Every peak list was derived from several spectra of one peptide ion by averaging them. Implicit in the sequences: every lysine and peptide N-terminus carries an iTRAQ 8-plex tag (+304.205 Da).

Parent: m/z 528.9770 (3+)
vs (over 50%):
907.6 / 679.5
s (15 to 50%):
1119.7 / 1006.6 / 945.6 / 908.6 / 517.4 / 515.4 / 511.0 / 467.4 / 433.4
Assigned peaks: b1 = 433.4 | b3 = 679.5 | b5 = 907.6 | b6 = 1006.6 | b7 = 1119.7 | b5 M+1 = 908.6
Leading candidate: QFVIDVLHPGR
Conf.: 98%
Modifications: only the fixed ones
Formula: C66[13C]7H117N20[15N]O18
Bonds covered: 5 of 10
Order not shown by the fragments: F2-V3, I4-D5, H8-R11

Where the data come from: The sample analysed here came from Arabidopsis thaliana. Fragmentation: CID. Low-resolution MS/MS; allow 0.5 m/z on fragment masses.